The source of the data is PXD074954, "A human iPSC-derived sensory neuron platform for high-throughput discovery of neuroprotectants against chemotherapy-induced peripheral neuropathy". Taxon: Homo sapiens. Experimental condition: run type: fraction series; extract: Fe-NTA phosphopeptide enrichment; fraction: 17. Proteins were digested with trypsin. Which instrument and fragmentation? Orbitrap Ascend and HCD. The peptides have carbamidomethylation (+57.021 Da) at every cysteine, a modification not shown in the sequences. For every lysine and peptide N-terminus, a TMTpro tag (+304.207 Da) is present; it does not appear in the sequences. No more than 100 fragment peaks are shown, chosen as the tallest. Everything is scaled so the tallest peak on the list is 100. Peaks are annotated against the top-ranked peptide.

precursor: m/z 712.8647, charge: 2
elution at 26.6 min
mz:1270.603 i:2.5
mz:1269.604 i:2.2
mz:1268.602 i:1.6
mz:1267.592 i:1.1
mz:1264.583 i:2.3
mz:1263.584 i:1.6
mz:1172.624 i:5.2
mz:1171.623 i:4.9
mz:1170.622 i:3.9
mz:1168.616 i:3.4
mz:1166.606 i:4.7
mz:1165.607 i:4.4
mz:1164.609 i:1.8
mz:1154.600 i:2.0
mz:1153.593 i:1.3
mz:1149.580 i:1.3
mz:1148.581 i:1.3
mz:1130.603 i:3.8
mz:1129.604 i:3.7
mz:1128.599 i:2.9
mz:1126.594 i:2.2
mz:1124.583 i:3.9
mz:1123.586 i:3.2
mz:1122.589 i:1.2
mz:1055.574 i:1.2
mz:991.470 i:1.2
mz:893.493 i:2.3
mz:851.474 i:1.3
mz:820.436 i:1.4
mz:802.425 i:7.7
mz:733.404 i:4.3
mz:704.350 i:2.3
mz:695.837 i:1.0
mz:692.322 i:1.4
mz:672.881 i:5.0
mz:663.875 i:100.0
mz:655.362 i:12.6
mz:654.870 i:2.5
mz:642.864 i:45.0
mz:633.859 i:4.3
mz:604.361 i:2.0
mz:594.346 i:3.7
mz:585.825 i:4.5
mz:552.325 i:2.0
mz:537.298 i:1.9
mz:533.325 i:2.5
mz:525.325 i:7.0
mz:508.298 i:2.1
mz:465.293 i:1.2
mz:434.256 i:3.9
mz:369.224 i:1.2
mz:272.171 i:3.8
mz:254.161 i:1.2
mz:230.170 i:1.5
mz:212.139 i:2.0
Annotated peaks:
y2 +PR	272.171
y4 +PR	525.325
y5 +S(+79.97)	692.322
y8 +VAE	991.470
b1 +E	434.256
b2 +V	533.325
b3 +A	604.361
b4 +E	733.404
y2-H2O	254.161
y4-NH3	508.298
y5-H3PO4	594.346
y8-H3PO4	893.493
b5-H3PO4	802.425
b7-H3PO4	1055.574
p-H3PO4++	663.875
p-NH3++	704.350
Proposed peptide: EVAES(+79.97)PRPR
ID confidence: 99%
Modified residues: phosphorylation on S5; Molecular formula: C51[13C]7H99N16[15N]2O21P; Calculated mass: 1423.7145 Da; Mass error: +0.2 ppm; Explained intensity: 49%; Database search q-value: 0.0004; Observed mass: 1423.715 Da